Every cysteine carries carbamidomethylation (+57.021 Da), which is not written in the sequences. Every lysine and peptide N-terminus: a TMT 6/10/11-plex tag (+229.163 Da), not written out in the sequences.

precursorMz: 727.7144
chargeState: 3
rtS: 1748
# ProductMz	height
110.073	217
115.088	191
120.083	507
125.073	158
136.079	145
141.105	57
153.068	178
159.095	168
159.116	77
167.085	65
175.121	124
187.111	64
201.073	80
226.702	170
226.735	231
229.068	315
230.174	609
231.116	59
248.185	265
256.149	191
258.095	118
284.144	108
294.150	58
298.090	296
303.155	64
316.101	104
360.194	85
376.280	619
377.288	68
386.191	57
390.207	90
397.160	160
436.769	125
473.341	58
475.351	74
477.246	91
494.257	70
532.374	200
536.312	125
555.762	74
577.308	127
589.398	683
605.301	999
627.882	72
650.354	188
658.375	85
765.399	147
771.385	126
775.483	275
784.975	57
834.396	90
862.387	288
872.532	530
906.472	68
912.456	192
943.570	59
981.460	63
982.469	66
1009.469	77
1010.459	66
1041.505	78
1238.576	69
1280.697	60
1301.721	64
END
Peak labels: 376.280 -> y1+, 475.351 -> y2+, 532.374 -> y3+, 589.398 -> y4+, 775.483 -> y5+, 872.532 -> y6+, 436.769 -> y6++, 943.570 -> y7+, 536.312 -> y8++, 390.207 -> b1+, 477.246 -> b2+, 605.301 -> b3+, 862.387 -> b5+, 1009.469 -> b6+, 1238.576 -> b8+, 577.308 -> a3+, 834.396 -> a5+, 981.460 -> a6+, 256.149 -> internal PW-CO, 258.095 -> internal PC, 284.144 -> internal PW, 120.083 -> imm(F), 159.095 -> imm(W), 230.174 -> whole tag, 377.288 -> y1+ M+1, 982.469 -> a6+ M+1, 1010.459 -> b6+ M+1
Best match: CSQPCFTQAPWGGVK - secure, 99%
Modified residues: only the fixed ones | Precursor mass error: +13.8 ppm | Matched intensity: 59% | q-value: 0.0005 | Species: Arabidopsis thaliana | Order taken from the database: P4-C5

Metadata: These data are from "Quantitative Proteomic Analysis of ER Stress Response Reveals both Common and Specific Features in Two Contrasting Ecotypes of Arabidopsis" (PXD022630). The sample derives from Arabidopsis thaliana. The sample: material: whole seedlings. The peptides result from digestion with trypsin. The peptide ions were fragmented by HCD; the mass spectrometer was Q Exactive.